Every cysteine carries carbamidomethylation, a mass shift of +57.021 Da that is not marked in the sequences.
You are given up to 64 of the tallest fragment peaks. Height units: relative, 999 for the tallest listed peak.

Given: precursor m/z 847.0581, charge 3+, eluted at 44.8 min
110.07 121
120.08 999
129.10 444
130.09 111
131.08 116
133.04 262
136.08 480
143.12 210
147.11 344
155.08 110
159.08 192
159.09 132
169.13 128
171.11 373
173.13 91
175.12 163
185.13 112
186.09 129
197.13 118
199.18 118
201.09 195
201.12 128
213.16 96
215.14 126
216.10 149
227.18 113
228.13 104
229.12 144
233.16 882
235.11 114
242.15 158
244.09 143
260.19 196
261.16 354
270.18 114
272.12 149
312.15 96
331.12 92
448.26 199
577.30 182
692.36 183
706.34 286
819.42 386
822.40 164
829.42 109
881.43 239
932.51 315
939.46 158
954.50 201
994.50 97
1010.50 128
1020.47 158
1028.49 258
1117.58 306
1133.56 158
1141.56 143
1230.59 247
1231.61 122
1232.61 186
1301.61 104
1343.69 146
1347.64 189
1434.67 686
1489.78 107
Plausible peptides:
1. GHGVIETGACANACLFTEDFELK (prob. 90%)
Mods: only the fixed ones; Calculated monoisotopic mass: 2538.1519 Da; Bond coverage: 7 of 22; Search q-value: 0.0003
Interpreted peaks: imm(F) at 120.08; y1-H2O at 129.10; y1 at 147.11; imm(C(cam)) at 133.04; y8 at 1028.49; y7 at 881.43; y2 at 260.19; b9 at 822.40; y9 at 1141.56; imm(H) at 110.07; int(GVI) at 270.18; y1-NH3 at 130.09; y10 at 1301.61

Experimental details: Sample details: organism: human gut metagenome; material: feces (ex vivo cultured gut microbiota). Protease for the digest: trypsin. Note that the data were acquired on Orbitrap Exploris 480 with HCD fragmentation.